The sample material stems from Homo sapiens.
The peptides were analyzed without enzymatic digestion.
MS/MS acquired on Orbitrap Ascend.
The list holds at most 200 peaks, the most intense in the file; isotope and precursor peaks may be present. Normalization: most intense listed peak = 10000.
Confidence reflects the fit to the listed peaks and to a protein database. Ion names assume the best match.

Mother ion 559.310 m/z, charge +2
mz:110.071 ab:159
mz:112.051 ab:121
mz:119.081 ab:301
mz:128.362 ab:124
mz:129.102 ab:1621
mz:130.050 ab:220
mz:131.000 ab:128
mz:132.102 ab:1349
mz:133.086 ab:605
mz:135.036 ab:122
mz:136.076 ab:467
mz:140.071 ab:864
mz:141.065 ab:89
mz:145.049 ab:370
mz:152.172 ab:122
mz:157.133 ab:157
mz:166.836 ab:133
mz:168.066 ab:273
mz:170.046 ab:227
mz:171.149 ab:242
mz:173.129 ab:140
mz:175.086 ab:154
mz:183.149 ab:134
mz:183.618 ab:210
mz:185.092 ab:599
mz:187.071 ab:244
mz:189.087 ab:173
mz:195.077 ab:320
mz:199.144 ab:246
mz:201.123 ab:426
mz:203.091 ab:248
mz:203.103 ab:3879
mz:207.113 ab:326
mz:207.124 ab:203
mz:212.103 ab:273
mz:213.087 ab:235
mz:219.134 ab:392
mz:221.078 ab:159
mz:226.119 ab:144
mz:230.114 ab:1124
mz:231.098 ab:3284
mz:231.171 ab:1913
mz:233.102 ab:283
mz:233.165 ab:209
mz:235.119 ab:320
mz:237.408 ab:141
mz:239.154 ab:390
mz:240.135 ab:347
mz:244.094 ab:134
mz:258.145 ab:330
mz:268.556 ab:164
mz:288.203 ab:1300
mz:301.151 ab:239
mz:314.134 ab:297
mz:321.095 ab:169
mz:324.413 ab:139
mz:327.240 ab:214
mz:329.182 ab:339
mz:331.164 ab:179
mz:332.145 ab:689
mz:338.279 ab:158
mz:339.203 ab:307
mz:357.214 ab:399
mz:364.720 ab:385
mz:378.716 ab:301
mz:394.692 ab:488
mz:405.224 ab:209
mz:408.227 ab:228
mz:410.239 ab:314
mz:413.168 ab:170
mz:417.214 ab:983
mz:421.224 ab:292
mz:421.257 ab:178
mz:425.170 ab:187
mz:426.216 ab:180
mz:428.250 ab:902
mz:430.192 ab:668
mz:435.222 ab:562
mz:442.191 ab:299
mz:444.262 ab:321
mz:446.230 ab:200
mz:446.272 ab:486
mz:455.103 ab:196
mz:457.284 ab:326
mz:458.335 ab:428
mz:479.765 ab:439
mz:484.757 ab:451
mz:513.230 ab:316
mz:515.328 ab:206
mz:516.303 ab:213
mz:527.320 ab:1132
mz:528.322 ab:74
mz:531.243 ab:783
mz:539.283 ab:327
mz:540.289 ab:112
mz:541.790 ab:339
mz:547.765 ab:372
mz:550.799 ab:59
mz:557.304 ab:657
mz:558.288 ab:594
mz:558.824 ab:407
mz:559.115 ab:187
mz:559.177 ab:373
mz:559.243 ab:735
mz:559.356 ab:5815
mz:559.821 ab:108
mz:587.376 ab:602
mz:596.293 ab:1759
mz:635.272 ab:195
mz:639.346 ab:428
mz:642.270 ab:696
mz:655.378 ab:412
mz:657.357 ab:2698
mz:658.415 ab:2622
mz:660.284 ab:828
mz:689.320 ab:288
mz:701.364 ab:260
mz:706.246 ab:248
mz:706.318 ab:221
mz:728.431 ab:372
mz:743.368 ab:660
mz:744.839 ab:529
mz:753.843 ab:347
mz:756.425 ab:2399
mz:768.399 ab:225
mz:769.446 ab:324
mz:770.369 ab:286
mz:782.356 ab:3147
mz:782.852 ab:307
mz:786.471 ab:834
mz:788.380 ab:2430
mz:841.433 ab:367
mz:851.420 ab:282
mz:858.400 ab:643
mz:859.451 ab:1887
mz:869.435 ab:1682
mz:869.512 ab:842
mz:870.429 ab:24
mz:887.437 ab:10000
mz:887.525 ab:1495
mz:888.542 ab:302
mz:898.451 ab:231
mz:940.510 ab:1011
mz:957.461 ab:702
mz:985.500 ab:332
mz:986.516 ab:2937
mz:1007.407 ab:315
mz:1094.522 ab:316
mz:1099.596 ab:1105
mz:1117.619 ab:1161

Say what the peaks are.
132.102 is y1, 171.149 is internal VV-28, 199.144 is internal VV, 203.103 is a2, 212.103 is internal TQ-18, 213.087 is b2-18, 230.114 is internal TQ, 231.098 is b2, 231.171 is y2, 240.135 is internal EK-18, 258.145 is internal EK, 301.151 is internal TQA, 314.134 is b3-18, 327.240 is internal KVV, 329.182 is internal AEK, 332.145 is b3, 339.203 is internal EKV-18, 357.214 is internal EKV, 394.692 is b7^2, 428.250 is internal AEKV, 430.192 is internal ETQA, 435.222 is b8-18^2, 442.191 is b4-18, 444.262 is y8^2, 458.335 is y4, 484.757 is b9-18^2, 513.230 is b5-18, 531.243 is b5, 550.799 is parent-17^2, 587.376 is y5, 642.270 is b6-18, 658.415 is y6, 660.284 is b6, 769.446 is y7-17, 770.369 is b7-18, 786.471 is y7, 788.380 is b7, 869.435 is b8-18, 869.512 is y8-18, 887.525 is y8, 986.516 is b9

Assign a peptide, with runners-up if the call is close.
TETQAEKVVL
Estimated confidence: high, 99%

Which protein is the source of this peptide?
Golgi-associated PDZ and coiled-coil motif-containing protein (GOPC, Q9HD26), residues 106 to 115.